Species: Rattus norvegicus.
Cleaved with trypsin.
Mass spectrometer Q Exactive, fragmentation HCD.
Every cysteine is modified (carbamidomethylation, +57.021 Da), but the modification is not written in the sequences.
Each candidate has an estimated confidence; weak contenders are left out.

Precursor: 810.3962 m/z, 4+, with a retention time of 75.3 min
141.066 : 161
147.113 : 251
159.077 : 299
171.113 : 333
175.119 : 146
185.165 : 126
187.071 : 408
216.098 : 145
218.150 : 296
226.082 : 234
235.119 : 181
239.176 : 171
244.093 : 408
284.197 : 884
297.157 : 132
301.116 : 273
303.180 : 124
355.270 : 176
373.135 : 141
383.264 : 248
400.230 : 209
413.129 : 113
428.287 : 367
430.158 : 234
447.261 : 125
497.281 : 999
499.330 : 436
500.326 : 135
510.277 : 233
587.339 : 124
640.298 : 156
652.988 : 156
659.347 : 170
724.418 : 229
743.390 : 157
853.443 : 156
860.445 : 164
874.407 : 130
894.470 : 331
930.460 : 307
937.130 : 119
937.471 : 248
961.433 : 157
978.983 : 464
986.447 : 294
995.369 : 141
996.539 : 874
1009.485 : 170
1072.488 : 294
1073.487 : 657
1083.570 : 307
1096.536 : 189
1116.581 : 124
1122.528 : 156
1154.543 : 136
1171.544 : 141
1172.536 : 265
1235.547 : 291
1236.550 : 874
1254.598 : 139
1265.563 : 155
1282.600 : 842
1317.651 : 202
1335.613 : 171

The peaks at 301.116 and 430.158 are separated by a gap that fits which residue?
Gap: 129.042 | Match: glutamate (E) | Residue mass: 129.043

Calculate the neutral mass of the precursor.
3237.556 Da, i.e. (m/z − 1.00728) × 4.

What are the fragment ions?
147.113 y1 +K, 218.150 y2 +A, 428.287 y4 +PI, 499.330 y5 +A, 743.390 y7 +ED, 996.539 y10 +PGV, 1083.570 y11 +S, 659.347 y13 2+ +PH, 930.460 y19 2+, 978.983 y20 2+ +P, 652.988 y20 3+, 860.445 y26 3+, 937.130 y28 3+ +ET, 187.071 b2 +GE, 301.116 b3 +N, 430.158 b4 +E, 986.447 b9, 1154.543 b11 +PA, 1282.600 b12 +Q, 961.433 b19 2+, 413.129 b4-NH3, 1265.563 b12-NH3, 159.077 a2, 1254.598 a12, 216.098 int(SAG), 297.157 int(PAQ), 373.135 int(ENE), 937.471 y28 3+ 13C

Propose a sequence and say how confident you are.
GENEETLGRPAQPPSAGETPHSPGVEDAPIAK (very strong)
Probably mixed in: VALVYGQM[Oxidation]NEPPGAR (2+, m/z 809.41): 171.113 b2, 175.119 y1, 284.197 b3, 303.180 y3, 383.264 b4, 400.230 y4, 497.281 y5, 1072.488 y10, 1235.547 y11